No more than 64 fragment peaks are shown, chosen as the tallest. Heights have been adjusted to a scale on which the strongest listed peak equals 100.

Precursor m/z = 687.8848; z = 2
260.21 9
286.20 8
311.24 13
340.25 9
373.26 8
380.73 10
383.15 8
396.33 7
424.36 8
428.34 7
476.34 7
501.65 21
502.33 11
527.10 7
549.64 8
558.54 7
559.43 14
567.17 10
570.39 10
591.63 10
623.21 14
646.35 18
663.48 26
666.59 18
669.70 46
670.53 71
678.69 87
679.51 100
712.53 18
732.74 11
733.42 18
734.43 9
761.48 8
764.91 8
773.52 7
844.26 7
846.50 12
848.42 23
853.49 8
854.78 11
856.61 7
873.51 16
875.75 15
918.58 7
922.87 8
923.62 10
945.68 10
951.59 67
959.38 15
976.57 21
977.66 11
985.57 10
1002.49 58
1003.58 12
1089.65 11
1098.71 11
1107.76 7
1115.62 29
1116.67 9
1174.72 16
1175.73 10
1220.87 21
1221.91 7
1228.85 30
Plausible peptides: {"(+26)-KGSSNYPIEILK": "tentative"}
Neutral mass: 1373.755 Da
Peak identities:
260.21 9 y2
286.20 8 n/a
311.24 13 n/a
340.25 9 n/a
373.26 8 y3
380.73 10 n/a
383.15 8 n/a
396.33 7 n/a
424.36 8 n/a
428.34 7 n/a
476.34 7 n/a
501.65 21 n/a
502.33 11 y4
527.10 7 n/a
549.64 8 n/a
558.54 7 b10^2
559.43 14 n/a
567.17 10 n/a
570.39 10 n/a
591.63 10 n/a
623.21 14 n/a
646.35 18 b6-NH3
663.48 26 b6
666.59 18 n/a
669.70 46 n/a
670.53 71 n/a
678.69 87 precursor-H2O^2
679.51 100 n/a
712.53 18 y6
732.74 11 n/a
733.42 18 n/a
734.43 9 n/a
761.48 8 n/a
764.91 8 n/a
773.52 7 n/a
844.26 7 n/a
846.50 12 n/a
848.42 23 n/a
853.49 8 n/a
854.78 11 n/a
856.61 7 b8-NH3
873.51 16 b8
875.75 15 y7
918.58 7 n/a
922.87 8 n/a
923.62 10 n/a
945.68 10 n/a
951.59 67 n/a
959.38 15 n/a
976.57 21 n/a
977.66 11 n/a
985.57 10 b9-NH3
1002.49 58 b9
1003.58 12 b9 isotope
1089.65 11 n/a
1098.71 11 b10-NH3
1107.76 7 n/a
1115.62 29 b10
1116.67 9 b10 isotope
1174.72 16 n/a
1175.73 10 n/a
1220.87 21 y11
1221.91 7 y11 isotope
1228.85 30 b11

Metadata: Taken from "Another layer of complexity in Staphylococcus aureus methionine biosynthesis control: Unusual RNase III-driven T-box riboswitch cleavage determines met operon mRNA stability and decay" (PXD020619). Taxon: Staphylococcus aureus subsp. aureus str. Newman. The sample: strain: Newman; material: cells; medium: chemically defined medium without methionine; treatment: methionine addition after methionine deprivation; dose: 10 mM methionine. Enzyme: trypsin. Low-resolution MS/MS; allow 0.5 m/z on fragment masses.